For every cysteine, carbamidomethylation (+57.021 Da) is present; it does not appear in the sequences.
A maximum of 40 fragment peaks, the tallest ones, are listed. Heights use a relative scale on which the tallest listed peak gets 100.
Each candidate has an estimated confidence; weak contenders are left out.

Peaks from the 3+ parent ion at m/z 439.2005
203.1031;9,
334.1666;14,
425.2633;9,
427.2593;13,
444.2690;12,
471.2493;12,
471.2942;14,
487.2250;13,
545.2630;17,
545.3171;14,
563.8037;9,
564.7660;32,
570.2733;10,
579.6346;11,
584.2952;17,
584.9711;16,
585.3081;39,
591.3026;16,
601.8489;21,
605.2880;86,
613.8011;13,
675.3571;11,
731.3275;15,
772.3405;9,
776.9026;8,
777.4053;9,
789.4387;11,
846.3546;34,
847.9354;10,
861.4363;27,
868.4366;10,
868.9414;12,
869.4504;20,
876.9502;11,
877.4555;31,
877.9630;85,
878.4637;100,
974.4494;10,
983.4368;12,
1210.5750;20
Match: CRNPDADKGPW (firm, 99%)
Mods: only the fixed ones
Share of listed intensity explained: 20%
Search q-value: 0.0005
Protein match: Plasminogen (PLG, P00747)
Residues: 426-436
Protein's organism: Homo sapiens
Neutral mass: 1314.580 Da
Order not fixed by the main ion series: N3-P4, D5-A6, G9-P10
Fragment matches:
  334.1666 c2
  471.2493 z4
  545.2630 c4
  564.7660 c10 2+
  570.2733 z10 2+
  731.3275 c6
  772.3405 z7
  846.3546 c7
  974.4494 c8
  983.4368 z9

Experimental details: In terms of species, the sample is from Homo sapiens. Digestion protease: chymotrypsin. MS2 fragmentation method: EThcD.